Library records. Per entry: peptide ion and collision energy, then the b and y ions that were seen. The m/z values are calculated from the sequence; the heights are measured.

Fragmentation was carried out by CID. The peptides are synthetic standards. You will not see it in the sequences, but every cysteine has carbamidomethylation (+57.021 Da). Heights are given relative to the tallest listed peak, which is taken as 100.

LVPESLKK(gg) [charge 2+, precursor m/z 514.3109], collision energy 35
[
Mz 213.160 Int 5 b(2)
Mz 408.235 Int 100 y(6)++
Mz 457.769 Int 1 y(7)++
Mz 589.367 Int 2 y(4)
Mz 815.462 Int 22 y(6)
]

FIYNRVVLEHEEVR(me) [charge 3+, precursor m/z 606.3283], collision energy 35
[
Mz 189.135 Int 3 y(1)
Mz 261.160 Int 2 b(2)
Mz 288.203 Int 14 y(2)
Mz 342.177 Int 18 y(5)++
Mz 347.687 Int 1 b(5)++
Mz 397.221 Int 7 b(6)++
Mz 406.698 Int 3 y(6)++
Mz 417.246 Int 8 y(3)
Mz 446.756 Int 3 b(7)++
Mz 463.241 Int 7 y(7)++
Mz 503.298 Int 6 b(8)++
Mz 512.775 Int 7 y(8)++
Mz 538.266 Int 1 b(4)
Mz 546.288 Int 22 y(4)
Mz 562.309 Int 4 y(9)++
Mz 567.819 Int 6 b(9)++
Mz 636.348 Int 11 b(10)++
Mz 640.359 Int 3 y(10)++
Mz 683.347 Int 18 y(5)
Mz 694.367 Int 3 b(5)
Mz 697.381 Int 8 y(11)++
Mz 700.870 Int 8 b(11)++
Mz 765.391 Int 20 b(12)++
Mz 778.913 Int 100 y(12)++
Mz 793.436 Int 6 b(6)
Mz 812.390 Int 11 y(6)
Mz 814.925 Int 4 b(13)++
Mz 835.455 Int 6 y(13)++
Mz 892.504 Int 9 b(7)
Mz 925.474 Int 9 y(7)
Mz 1005.588 Int 8 b(8)
Mz 1024.542 Int 2 y(8)
Mz 1134.631 Int 12 b(9)
]

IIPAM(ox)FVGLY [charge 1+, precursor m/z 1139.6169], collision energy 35
[
Mz 542.301 Int 1 b(5)
Mz 689.369 Int 4 b(6)
Mz 745.359 Int 2 y(6)
Mz 788.438 Int 21 b(7)
Mz 845.459 Int 38 b(8)
Mz 913.449 Int 100 y(8)
Mz 958.543 Int 78 b(9)
Mz 1026.533 Int 1 y(9)
]

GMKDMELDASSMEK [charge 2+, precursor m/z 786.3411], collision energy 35
[
Mz 276.155 Int 3 y(2)
Mz 317.164 Int 3 b(3)
Mz 403.183 Int 1 b(7)++
Mz 407.196 Int 6 y(3)
Mz 432.191 Int 18 b(4)
Mz 494.228 Int 14 y(4)
Mz 563.232 Int 16 b(5)
Mz 570.749 Int 1 y(10)++
Mz 581.260 Int 19 y(5)
Mz 648.767 Int 1 b(12)++
Mz 652.297 Int 48 y(6)
Mz 692.274 Int 100 b(6)
Mz 713.288 Int 2 b(13)++
Mz 757.830 Int 17 y(13)++
Mz 767.324 Int 49 y(7)
Mz 805.358 Int 18 b(7)
Mz 880.408 Int 52 y(8)
Mz 920.385 Int 28 b(8)
Mz 991.422 Int 16 b(9)
Mz 1009.451 Int 40 y(9)
Mz 1078.454 Int 10 b(10)
Mz 1140.491 Int 42 y(10)
Mz 1165.486 Int 4 b(11)
Mz 1255.518 Int 66 y(11)
Mz 1296.527 Int 6 b(12)
Mz 1383.613 Int 4 y(12)
Mz 1425.569 Int 11 b(13)
]

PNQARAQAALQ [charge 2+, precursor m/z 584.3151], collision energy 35
[
Mz 212.103 Int 4 b(2)
Mz 260.160 Int 4 y(2)
Mz 340.162 Int 8 b(3)
Mz 383.701 Int 8 b(7)++
Mz 402.235 Int 4 y(4)
Mz 411.199 Int 8 b(4)
Mz 419.220 Int 11 b(8)++
Mz 454.738 Int 55 b(9)++
Mz 511.281 Int 100 b(10)++
Mz 567.300 Int 49 b(5)
Mz 638.337 Int 6 b(6)
Mz 757.432 Int 2 y(7)
Mz 766.395 Int 17 b(7)
Mz 828.469 Int 4 y(8)
Mz 837.433 Int 11 b(8)
Mz 908.470 Int 21 b(9)
Mz 956.527 Int 4 y(9)
Mz 1021.554 Int 11 b(10)
]

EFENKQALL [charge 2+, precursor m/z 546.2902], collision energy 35
[
Mz 245.186 Int 26 y(2)
Mz 277.118 Int 6 b(2)
Mz 316.223 Int 9 y(3)
Mz 343.713 Int 2 y(6)++
Mz 388.682 Int 11 b(6)++
Mz 406.161 Int 5 b(3)
Mz 408.235 Int 3 y(7)++
Mz 424.201 Int 15 b(7)++
Mz 444.282 Int 8 y(4)
Mz 480.743 Int 100 b(8)++
Mz 481.769 Int 38 y(8)++
Mz 520.204 Int 5 b(4)
Mz 572.377 Int 9 y(5)
Mz 648.299 Int 3 b(5)
Mz 686.420 Int 14 y(6)
Mz 776.357 Int 10 b(6)
Mz 815.462 Int 13 y(7)
Mz 847.394 Int 31 b(7)
Mz 960.479 Int 18 b(8)
]

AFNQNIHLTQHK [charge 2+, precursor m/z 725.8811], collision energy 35
[
Mz 219.113 Int 2 b(2)
Mz 284.172 Int 12 y(2)
Mz 333.156 Int 3 b(3)
Mz 412.230 Int 6 y(3)
Mz 461.214 Int 5 b(4)
Mz 495.778 Int 11 y(8)++
Mz 513.278 Int 49 y(4)
Mz 559.807 Int 8 y(9)++
Mz 575.257 Int 13 b(5)
Mz 584.299 Int 2 b(10)++
Mz 616.828 Int 79 y(10)++
Mz 626.362 Int 46 y(5)
Mz 652.828 Int 55 b(11)++
Mz 688.341 Int 26 b(6)
Mz 690.363 Int 17 y(11)++
Mz 763.421 Int 100 y(6)
Mz 825.400 Int 40 b(7)
Mz 876.505 Int 32 y(7)
Mz 938.484 Int 58 b(8)
Mz 990.548 Int 39 y(8)
Mz 1039.532 Int 24 b(9)
Mz 1118.607 Int 10 y(9)
Mz 1167.591 Int 41 b(10)
Mz 1232.649 Int 8 y(10)
Mz 1304.649 Int 15 b(11)
]

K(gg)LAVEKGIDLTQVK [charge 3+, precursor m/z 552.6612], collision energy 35
[
Mz 246.181 Int 1 y(2)
Mz 328.192 Int 4 b(5)++
Mz 356.229 Int 10 b(2)
Mz 374.240 Int 1 y(3)
Mz 392.240 Int 2 b(6)++
Mz 420.751 Int 2 b(7)++
Mz 427.266 Int 9 b(3)
Mz 475.287 Int 6 y(4)
Mz 477.293 Int 5 b(8)++
Mz 501.303 Int 10 y(9)++
Mz 526.335 Int 7 b(4)
Mz 534.806 Int 8 b(9)++
Mz 565.824 Int 8 y(10)++
Mz 588.372 Int 11 y(5)
Mz 591.348 Int 2 b(10)++
Mz 615.359 Int 11 y(11)++
Mz 641.872 Int 4 b(11)++
Mz 650.877 Int 100 y(12)++
Mz 655.377 Int 6 b(5)
Mz 703.398 Int 22 y(6)
Mz 705.901 Int 3 b(12)++
Mz 707.419 Int 16 y(13)++
Mz 755.435 Int 2 b(13)++
Mz 783.472 Int 4 b(6)
Mz 816.483 Int 3 y(7)
Mz 840.494 Int 1 b(7)
Mz 873.504 Int 13 y(8)
]